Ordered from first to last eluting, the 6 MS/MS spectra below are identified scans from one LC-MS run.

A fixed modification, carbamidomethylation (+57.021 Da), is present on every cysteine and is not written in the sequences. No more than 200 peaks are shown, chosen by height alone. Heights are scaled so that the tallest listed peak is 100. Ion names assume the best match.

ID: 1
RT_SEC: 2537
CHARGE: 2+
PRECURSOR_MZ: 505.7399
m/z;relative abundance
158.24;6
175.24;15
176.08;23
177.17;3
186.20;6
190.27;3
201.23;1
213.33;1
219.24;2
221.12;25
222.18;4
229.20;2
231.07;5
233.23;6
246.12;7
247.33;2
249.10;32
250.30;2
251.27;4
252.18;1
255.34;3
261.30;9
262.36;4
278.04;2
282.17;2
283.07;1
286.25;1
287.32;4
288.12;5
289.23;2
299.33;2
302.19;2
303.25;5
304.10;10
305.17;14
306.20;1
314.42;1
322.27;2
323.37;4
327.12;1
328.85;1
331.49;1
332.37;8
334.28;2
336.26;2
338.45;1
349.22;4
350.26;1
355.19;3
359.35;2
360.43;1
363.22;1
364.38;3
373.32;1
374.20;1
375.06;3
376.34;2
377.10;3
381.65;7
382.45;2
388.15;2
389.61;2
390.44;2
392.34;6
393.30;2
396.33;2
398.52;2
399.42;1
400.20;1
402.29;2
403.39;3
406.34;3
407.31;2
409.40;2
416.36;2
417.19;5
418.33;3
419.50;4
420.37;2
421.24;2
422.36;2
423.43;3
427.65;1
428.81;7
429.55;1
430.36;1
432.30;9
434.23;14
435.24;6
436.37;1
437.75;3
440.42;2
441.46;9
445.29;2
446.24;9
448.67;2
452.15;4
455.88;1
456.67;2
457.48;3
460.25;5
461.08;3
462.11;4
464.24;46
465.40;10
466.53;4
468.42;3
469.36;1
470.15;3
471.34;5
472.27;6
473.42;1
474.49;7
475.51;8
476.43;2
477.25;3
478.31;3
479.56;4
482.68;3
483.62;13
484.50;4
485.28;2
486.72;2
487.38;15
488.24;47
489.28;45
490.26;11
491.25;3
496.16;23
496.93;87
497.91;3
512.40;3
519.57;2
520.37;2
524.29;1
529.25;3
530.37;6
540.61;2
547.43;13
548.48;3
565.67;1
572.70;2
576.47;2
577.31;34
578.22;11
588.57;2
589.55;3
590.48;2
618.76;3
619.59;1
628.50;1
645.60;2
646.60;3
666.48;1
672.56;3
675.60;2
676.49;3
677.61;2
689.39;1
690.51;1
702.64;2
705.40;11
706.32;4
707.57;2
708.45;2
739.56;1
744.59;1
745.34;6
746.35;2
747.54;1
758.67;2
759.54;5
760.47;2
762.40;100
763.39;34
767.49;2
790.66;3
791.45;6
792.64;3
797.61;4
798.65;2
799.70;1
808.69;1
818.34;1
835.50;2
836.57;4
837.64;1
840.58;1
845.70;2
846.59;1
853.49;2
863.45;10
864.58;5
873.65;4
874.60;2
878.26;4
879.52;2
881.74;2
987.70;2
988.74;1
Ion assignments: 175.24 y1 +R; 304.10 y2 +E; 464.24 y3 +C; 577.31 y4 +I; 705.40 y5 +Q; 762.40 y6 +G; 863.45 y7 +T; 432.30 y7 2+; 249.10 b2 +FT; 434.23 b4 +GQ; 547.43 b5 +I; 446.24 y3-H2O; 745.34 y6-NH3; 417.19 b4-NH3; 221.12 a2; 496.93 precursor-H2O 2+; 465.40 y3 iso1; 548.48 b5 iso1; 578.22 y4 iso1; 706.32 y5 iso1; 746.35 y6-NH3 iso1; 763.39 y6 iso1; 864.58 y7 iso1
First choice: FTGQICER (high)

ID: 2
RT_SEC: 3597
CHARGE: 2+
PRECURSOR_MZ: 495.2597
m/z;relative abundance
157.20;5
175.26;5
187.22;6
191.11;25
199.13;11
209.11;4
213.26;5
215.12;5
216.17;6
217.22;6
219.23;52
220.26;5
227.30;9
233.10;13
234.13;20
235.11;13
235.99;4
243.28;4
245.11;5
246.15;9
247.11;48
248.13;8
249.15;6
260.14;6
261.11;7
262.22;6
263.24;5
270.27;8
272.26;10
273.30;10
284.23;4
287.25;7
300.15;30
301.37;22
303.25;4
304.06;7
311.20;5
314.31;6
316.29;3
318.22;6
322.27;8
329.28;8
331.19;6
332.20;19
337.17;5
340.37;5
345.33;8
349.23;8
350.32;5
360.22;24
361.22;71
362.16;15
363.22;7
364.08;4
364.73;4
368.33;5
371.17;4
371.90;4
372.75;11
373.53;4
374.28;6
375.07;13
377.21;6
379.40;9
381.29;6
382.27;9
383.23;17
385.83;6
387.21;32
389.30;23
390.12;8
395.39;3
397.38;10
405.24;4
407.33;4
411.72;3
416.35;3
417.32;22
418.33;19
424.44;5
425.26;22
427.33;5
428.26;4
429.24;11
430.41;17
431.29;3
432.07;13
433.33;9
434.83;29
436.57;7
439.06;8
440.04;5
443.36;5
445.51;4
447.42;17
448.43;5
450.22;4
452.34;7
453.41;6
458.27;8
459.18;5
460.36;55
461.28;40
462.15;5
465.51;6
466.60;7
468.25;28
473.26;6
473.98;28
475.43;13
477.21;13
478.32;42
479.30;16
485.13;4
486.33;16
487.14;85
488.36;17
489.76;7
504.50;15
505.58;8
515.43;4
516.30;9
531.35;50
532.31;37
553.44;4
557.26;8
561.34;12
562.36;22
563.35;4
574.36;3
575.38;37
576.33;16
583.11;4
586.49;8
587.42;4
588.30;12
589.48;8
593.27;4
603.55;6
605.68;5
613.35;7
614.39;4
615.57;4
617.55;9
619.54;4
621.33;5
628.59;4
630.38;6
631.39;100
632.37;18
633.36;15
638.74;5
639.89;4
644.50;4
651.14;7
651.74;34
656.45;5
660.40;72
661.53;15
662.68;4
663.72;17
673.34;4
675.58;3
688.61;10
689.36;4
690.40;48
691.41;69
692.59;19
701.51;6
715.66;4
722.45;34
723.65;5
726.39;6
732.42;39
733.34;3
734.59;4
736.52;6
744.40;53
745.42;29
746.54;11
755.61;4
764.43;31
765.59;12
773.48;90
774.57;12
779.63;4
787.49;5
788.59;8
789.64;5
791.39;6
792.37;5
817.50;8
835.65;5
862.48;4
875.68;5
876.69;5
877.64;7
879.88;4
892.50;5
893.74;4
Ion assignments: 246.15 y2 +AR; 361.22 y3 +D; 561.34 y5 +SL; 690.40 y6 +E; 300.15 b2 +IW; 429.24 b3 +E; 516.30 b4 +S; 744.40 b6 +LD; 272.26 a2; 486.33 precursor-H2O 2+; 362.16 y3 iso1; 745.42 b6 iso1
First choice: IWESLDAR (fairly high)

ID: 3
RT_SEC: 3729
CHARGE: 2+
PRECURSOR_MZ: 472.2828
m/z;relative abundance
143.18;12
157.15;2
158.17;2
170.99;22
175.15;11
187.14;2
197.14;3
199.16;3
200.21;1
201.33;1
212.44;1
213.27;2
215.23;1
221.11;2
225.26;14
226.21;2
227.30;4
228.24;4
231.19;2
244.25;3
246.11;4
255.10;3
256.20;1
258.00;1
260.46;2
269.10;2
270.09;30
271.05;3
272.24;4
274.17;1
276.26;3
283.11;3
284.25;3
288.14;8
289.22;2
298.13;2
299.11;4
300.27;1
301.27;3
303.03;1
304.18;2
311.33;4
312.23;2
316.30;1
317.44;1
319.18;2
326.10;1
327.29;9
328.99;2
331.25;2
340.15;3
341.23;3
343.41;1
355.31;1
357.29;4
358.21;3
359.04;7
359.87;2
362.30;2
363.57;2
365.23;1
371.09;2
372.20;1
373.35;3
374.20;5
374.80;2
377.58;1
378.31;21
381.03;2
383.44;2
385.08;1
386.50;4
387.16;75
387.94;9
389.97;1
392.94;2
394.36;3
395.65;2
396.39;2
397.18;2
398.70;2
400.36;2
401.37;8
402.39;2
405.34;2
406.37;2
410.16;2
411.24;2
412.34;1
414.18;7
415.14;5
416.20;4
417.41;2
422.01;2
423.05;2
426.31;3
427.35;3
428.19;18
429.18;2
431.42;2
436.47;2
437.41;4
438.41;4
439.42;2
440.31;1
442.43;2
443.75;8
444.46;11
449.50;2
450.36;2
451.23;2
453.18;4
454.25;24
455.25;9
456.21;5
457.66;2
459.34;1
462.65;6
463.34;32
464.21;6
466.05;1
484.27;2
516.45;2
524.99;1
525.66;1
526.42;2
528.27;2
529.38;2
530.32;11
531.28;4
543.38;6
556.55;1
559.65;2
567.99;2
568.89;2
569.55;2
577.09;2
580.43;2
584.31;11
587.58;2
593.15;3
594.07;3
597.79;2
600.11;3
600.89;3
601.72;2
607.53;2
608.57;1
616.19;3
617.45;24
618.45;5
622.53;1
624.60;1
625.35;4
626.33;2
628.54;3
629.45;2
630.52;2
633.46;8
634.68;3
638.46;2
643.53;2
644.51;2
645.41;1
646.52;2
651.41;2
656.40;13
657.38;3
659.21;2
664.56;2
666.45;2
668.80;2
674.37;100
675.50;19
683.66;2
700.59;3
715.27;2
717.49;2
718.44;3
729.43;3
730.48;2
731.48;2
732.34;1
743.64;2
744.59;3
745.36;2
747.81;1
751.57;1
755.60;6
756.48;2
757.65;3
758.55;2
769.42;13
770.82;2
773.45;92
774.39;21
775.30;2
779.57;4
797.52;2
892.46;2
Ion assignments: 175.15 y1 +R; 288.14 y2 +L; 401.37 y3 +I; 530.32 y4 +E; 617.45 y5 +S; 674.37 y6 +G; 773.45 y7 +V; 387.16 y7 2+; 170.99 b2 +GI; 270.09 b3 +V; 327.29 b4 +G; 414.18 b5 +S; 656.40 b7 +EI; 769.42 b8 +L; 378.31 y7-H2O 2+; 143.18 a2; 463.34 precursor-H2O 2+; 402.39 y3 iso1; 531.28 y4 iso1; 618.45 y5 iso1; 675.50 y6 iso1; 774.39 y7 iso1
First choice: GIVGSEILR (high)

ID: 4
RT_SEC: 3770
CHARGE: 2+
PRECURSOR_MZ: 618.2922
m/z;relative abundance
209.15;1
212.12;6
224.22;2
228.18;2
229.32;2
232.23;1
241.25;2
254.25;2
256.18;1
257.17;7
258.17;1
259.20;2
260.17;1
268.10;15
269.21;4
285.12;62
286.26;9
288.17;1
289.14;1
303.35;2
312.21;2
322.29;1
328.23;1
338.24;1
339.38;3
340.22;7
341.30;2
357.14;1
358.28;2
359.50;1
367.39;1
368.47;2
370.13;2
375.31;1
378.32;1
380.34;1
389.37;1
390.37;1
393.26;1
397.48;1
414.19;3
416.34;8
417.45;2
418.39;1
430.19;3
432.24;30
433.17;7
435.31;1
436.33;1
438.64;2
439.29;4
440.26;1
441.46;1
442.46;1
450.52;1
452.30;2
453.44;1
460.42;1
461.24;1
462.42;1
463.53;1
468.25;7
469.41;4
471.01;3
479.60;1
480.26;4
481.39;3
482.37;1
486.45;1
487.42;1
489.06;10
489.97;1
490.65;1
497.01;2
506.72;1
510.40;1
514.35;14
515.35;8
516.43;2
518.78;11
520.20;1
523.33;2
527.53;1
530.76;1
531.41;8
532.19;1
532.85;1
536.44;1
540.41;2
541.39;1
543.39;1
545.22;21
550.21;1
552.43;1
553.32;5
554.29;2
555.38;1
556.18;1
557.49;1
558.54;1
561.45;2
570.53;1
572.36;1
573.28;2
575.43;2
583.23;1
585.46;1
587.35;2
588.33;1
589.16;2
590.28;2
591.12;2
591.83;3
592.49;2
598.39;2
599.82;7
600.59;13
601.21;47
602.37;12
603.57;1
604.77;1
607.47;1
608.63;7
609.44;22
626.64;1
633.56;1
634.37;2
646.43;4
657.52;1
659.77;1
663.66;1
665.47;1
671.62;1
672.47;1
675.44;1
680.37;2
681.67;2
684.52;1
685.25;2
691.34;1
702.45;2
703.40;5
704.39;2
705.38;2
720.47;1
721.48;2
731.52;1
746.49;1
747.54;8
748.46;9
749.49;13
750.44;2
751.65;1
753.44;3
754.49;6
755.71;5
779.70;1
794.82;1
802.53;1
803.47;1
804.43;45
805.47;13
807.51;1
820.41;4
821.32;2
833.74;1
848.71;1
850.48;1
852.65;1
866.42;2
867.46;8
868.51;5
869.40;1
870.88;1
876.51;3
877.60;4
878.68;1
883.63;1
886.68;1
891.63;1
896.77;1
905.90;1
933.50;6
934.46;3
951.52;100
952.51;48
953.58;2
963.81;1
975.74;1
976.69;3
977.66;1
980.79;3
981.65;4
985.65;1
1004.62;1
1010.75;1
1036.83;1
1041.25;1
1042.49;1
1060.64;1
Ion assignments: 416.34 y4; 646.43 y6 +DD; 804.43 y8 +GT; 951.52 y9 +F; 545.22 y10 2+ +H; 285.12 b2 +FH; 432.24 b3 +F; 590.28 b5 +GT; 705.38 b6 +D; 820.41 b7 +D; 514.35 y5-NH3; 414.19 b3-H2O; 257.17 a2; 609.44 precursor-H2O 2+; 417.45 y4 iso1; 433.17 b3 iso1; 805.47 y8 iso1; 821.32 b7 iso1; 952.51 y9 iso1
First choice: FHFGTDDLAGR (high)

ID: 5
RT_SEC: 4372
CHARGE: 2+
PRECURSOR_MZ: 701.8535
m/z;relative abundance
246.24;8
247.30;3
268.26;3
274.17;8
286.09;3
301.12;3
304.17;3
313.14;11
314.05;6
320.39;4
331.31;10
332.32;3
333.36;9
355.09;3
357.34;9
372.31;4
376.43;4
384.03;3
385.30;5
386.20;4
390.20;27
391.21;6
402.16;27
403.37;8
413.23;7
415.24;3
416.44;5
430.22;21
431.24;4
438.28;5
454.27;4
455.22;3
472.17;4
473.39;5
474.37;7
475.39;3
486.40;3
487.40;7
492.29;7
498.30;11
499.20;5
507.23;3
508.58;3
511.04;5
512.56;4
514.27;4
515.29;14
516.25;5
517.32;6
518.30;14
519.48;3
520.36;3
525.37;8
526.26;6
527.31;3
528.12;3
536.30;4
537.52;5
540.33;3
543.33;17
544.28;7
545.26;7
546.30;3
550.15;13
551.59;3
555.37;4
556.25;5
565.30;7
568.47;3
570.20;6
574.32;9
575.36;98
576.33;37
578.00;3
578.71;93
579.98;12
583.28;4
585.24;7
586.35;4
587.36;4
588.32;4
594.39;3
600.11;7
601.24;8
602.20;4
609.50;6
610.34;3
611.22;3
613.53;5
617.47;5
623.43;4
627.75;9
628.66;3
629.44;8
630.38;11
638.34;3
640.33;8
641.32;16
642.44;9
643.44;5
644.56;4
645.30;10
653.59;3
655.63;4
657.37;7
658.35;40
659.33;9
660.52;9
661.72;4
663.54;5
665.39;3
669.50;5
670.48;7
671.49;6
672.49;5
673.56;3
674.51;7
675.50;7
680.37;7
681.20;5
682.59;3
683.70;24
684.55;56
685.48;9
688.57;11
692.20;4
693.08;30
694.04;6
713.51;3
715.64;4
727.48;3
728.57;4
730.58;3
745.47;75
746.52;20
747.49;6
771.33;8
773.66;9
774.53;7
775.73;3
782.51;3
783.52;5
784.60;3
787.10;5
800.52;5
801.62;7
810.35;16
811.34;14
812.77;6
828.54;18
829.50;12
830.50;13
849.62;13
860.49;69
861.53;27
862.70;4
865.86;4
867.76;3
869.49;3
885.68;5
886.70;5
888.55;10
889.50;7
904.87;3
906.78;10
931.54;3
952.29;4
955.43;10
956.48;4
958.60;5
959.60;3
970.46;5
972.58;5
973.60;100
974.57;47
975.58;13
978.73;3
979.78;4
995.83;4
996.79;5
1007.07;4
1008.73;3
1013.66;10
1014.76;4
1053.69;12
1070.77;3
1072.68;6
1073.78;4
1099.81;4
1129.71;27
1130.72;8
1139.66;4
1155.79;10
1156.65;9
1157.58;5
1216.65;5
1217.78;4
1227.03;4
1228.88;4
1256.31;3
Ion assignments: 333.36 y3 +SAR; 390.20 y4 +G; 518.30 y5 +Q; 575.36 y6 +G; 688.57 y7 +L; 745.47 y8 +G; 860.49 y9 +D; 973.60 y10 +L; 1072.68 y11 +V; 1129.71 y12 +G; 1216.65 y13 +S; 274.17 b2 +WS; 331.31 b3 +G; 430.22 b4 +V; 543.33 b5 +L; 658.35 b6 +D; 828.54 b8 +GL; 1013.66 b10 +GQ; 372.31 y4-H2O; 727.48 y8-H2O; 313.14 b3-H2O; 525.37 b5-H2O; 640.33 b6-H2O; 1139.66 b12-H2O; 515.29 a5; 630.38 a6; 693.08 precursor-H2O 2+; 391.21 y4 iso1; 431.24 b4 iso1; 519.48 y5 iso1; 544.28 b5 iso1; 576.33 y6 iso1; 659.33 b6 iso1; 746.52 y8 iso1; 829.50 b8 iso1; 861.53 y9 iso1; 974.57 y10 iso1; 1014.76 b10 iso1; 1073.78 y11 iso1; 1130.72 y12 iso1; 1217.78 y13 iso1
First choice: WSGVLDGLGQGSAR (high)

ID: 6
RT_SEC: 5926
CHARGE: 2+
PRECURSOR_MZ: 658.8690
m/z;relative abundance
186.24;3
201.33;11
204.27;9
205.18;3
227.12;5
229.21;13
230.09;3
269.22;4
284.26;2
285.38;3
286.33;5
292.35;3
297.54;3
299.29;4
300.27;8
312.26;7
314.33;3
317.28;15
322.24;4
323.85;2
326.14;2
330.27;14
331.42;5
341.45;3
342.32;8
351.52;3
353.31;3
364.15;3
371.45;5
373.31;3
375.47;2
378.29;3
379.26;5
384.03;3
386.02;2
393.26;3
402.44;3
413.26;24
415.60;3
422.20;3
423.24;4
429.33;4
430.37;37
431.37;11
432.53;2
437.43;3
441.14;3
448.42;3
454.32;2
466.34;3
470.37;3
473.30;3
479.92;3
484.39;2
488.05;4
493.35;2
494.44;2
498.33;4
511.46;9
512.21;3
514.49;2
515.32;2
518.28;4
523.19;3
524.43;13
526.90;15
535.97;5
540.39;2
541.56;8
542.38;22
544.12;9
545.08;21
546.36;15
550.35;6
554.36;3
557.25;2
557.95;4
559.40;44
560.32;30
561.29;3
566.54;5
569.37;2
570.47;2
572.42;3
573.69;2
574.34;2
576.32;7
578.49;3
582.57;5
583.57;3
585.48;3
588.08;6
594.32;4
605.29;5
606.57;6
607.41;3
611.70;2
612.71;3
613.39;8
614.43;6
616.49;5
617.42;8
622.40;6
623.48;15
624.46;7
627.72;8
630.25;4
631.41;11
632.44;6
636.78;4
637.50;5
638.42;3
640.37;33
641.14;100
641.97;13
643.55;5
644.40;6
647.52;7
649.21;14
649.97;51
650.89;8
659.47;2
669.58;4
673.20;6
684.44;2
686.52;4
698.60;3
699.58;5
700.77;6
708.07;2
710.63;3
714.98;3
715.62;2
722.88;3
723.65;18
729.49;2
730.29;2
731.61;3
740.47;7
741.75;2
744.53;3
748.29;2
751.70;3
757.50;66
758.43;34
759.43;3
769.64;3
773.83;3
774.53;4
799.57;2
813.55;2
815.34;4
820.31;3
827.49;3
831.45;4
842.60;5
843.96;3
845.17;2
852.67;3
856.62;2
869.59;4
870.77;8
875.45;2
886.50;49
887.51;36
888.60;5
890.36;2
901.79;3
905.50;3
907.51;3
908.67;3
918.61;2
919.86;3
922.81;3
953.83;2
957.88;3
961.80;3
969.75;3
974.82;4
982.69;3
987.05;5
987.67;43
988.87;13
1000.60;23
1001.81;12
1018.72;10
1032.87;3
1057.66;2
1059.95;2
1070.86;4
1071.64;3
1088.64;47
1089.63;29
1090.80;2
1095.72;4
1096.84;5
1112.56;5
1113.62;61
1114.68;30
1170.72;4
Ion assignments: 204.27 y2 +GK; 317.28 y3 +L; 430.37 y4 +L; 559.40 y5 +E; 757.50 y7 +VV; 886.50 y8 +E; 987.67 y9 +T; 1088.64 y10 +T; 545.08 y10 2+; 229.21 b2 +DL; 330.27 b3 +T; 560.32 b5 +TE; 1000.60 b9; 1113.62 b10 +L; 1170.72 b11 +G; 413.26 b4-H2O; 631.41 a6; 542.38 y5-NH3 or b5-H2O; 649.97 precursor-H2O 2+; 561.29 b5 iso1; 1089.63 y10 iso1; 1114.68 b10 iso1
First choice: DLTTEVVELLGK (high)

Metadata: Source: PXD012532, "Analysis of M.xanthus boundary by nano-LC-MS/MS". Sample source (organism): Myxococcus xanthus DK 1622. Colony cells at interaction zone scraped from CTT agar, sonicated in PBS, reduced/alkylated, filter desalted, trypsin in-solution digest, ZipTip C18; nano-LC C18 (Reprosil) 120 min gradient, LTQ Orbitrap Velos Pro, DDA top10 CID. Sample conditions: strain: DK1622; material: colony cells from interaction zone; medium: CTT agar (1.5%); pairing: wild type with wild type (non-boundary); genotype: wild type. Digested with trypsin. Instrument: LTQ Orbitrap Velos (fragmentation by CID). MS2 resolution: low (0.5 m/z tolerance).